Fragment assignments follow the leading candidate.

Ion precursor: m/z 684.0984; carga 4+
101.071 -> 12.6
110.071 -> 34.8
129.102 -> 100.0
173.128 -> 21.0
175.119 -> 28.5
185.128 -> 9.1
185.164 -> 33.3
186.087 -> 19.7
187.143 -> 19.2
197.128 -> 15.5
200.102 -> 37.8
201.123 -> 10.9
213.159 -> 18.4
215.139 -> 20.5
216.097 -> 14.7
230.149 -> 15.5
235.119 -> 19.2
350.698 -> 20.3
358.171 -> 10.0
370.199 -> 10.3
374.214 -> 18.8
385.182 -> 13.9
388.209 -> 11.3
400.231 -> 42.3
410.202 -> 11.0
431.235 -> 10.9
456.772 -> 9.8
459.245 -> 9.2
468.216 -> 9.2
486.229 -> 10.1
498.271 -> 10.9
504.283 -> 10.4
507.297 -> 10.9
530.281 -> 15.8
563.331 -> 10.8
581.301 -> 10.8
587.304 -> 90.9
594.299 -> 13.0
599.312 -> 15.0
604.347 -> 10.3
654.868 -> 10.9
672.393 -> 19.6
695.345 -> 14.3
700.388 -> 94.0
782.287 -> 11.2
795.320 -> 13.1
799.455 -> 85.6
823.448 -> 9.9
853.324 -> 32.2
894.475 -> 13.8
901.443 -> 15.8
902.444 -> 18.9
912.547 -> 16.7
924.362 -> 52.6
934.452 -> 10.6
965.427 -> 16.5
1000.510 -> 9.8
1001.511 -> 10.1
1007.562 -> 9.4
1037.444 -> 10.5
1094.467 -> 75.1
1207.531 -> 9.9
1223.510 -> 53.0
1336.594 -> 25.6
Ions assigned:
- 175.119: y1+ +R
- 374.214: y3+ +AQ
- 782.287: y4+ +C(+305.07)
- 853.324: y5+ +A
- 924.362: y6+ +A
- 1037.444: y7+ +L
- 1094.467: y8+ +G
- 1223.510: y9+ +E
- 1336.594: y10+ +I
- 388.209: b3+ +HHL
- 459.245: b4+ +A
- 530.281: b5+ +A
- 587.304: b6+ +G
- 700.388: b7+ +I
- 350.698: b7++
- 799.455: b8+ +V
- 400.231: b8++
- 912.547: b9+ +L
- 456.772: b9++
- 507.297: b10++ +T
- 504.283: b16+++
- 370.199: b3-H2O+
- 672.393: a7+
- 185.128: int. LA
- 185.164: int. IV-CO
- 186.087: int. GGA
- 187.143: int. LT-CO
- 197.128: int. LT-H2O
- 200.102: int. AQ
- 213.159: int. IV
- 215.139: int. LT
- 216.097: int. TGG
- 101.071: Imm-Q
- 110.071: Imm-H
Interpretation: HHLAAGIVLTGGAAQIEGLAAC(+305.07)AQR [probable]
Modifications: glutathionylation on C22; Formula: C114H189N37O37S2; Mass error: +5.8 ppm; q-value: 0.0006; Source protein: Cell division protein FtsA (ftsA, P0ABH2); Location: 326-350; Measured neutral mass: 2732.364 Da; Order not shown by the fragments: H1-L3, G11-Q15, A23-Q24

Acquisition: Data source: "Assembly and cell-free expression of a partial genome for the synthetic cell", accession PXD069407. Experimental condition: material: cell-free expression reaction (PURE system); time: 16 h at 37 °C; extract: tryptic digest. The digestion used trypsin. Analysis was carried out on Q Exactive.